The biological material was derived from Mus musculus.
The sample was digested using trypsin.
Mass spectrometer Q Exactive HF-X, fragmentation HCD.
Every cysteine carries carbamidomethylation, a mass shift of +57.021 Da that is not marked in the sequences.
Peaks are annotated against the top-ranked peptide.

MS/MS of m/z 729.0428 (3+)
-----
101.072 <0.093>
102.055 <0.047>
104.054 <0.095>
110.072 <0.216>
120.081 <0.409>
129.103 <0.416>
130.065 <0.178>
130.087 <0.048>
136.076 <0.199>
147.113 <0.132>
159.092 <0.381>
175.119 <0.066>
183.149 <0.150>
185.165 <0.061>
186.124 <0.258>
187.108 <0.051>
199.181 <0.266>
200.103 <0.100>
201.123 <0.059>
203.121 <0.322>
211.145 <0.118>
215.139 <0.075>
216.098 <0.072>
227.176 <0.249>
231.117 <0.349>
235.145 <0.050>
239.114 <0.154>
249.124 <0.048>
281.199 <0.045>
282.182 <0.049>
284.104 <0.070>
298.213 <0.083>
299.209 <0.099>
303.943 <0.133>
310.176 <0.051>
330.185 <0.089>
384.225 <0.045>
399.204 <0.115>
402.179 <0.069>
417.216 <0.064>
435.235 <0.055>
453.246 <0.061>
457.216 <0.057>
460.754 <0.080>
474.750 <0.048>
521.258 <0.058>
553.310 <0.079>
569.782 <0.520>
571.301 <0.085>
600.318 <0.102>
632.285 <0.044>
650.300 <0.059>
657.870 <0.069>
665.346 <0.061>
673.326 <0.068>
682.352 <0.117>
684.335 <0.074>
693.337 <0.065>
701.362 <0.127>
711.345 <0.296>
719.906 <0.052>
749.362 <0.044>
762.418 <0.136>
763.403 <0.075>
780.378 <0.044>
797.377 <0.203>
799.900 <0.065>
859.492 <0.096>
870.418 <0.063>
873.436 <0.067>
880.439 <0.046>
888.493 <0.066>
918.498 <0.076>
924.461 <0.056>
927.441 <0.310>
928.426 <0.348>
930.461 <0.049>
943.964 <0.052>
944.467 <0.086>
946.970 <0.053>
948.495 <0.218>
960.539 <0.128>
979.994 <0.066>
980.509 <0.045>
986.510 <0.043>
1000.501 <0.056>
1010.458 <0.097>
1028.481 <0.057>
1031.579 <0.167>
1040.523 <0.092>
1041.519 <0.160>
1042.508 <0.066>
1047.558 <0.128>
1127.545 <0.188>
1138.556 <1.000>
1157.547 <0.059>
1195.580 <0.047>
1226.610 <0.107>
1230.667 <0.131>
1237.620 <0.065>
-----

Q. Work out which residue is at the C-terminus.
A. K = lysine.

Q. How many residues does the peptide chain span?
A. The peptide is 18 residues long.

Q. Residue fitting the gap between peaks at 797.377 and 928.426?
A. The difference is 131.049, which corresponds to methionine (M), residue mass 131.040.

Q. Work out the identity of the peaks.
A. 147.113 = y1, 553.310 = y4, 682.352 = y5, 797.377 = y6, 928.426 = y7, 1041.519 = y8, 521.258 = y8^2+, 1138.556 = y9, 569.782 = y9^2+, 1237.620 = y10, 943.964 = y15^2+, 1000.501 = y16^2+, 186.124 = b2, 299.209 = b3, 762.418 = b7, 948.495 = b8, 474.750 = b8^2+, 1047.558 = b9, 129.103 = y1-18, 130.087 = y1-17, 281.199 = b3-18, 282.182 = b3-17, 402.179 = internal-SQW, 457.216 = internal-PLMD, 101.072 = Q immonium, 102.055 = E immonium, 104.054 = M immonium, 120.081 = F immonium, 136.076 = Y immonium, 159.092 = W immonium, 944.467 = y15^2+ isotope

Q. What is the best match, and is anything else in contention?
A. GKITFSQWVPLMDESYRK
Probability: 99%
Apparently also in the isolation window: MVVSIGWNPYYK (2+, m/z 728.87): 231.117 = b2, 310.176 = y2, 330.185 = b3, 417.216 = b4, 684.335 = y5, 870.418 = y6, 927.441 = y7, 1040.523 = y8